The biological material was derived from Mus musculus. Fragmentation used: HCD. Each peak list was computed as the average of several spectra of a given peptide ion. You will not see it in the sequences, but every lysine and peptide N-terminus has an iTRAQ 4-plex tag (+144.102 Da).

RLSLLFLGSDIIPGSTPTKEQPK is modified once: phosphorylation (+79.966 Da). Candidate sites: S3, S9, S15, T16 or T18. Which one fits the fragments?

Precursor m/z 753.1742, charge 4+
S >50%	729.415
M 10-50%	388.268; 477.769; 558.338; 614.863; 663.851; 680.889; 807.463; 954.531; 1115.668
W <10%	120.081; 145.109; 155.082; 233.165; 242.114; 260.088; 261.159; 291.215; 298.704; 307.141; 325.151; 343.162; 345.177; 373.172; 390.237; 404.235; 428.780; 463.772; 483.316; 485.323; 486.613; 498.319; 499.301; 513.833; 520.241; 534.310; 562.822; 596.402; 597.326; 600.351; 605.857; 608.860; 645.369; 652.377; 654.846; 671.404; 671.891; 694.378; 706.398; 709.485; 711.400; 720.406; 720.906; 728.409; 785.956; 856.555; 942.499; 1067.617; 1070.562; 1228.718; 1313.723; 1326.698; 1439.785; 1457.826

site: S3 | peptide: RLS(ph)LLFLGSDIIPGSTPTKEQPK. The assignment to S3 agrees with b6++ at 477.769, b5 at 807.463 and b6 at 954.531, while the assignment to S9 does not. Placement on S3 fits b10++ at 663.851, y10++ at 680.889 and y11++ at 729.415; placement on S15 does not. Ion(s) b10++ at 663.851, y10++ at 680.889 and y11++ at 729.415: match for S3, no match for T16.

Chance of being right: 0.99
Assigned peaks:
y11++: 729.415
b10++: 663.851
y2: 388.268
b10-H3PO4++: 614.863
y7++: 558.338
y10++: 680.889
b6++: 477.769
y7: 1115.668
b5: 807.463
b6: 954.531
int LGSD: 373.172
b4-H3PO4++: 298.704
int PTKEQ: 728.409
imm. F: 120.081
b10-H3PO4: 1228.718
y11+++: 486.613
b10: 1326.698
y12++: 785.956
y11-NH3++: 720.906
b5++: 404.235
int PG: 155.082
b4-H3PO4: 596.402
b6-H3PO4: 856.555
y3-NH3: 499.301
y9++: 652.377
b7++: 534.310
b10-H2O++: 654.846
y1: 291.215
y8++: 608.860
b5-H3PO4: 709.485
cleaved tag: 145.109
b6-H3PO4++: 428.780
b3-H3PO4: 483.316
y11: 1457.826
b8-H3PO4++: 513.833
int PGS: 242.114
int PGST: 343.162
int LF-CO: 233.165
b7-H3PO4++: 485.323
b8++: 562.822
y3-H2O: 498.319
y4: 645.369
b7: 1067.617
b11: 1439.785
int GSD: 260.088
b11-H3PO4++: 671.404
int LF: 261.159
b4: 694.378
int PTKE: 600.351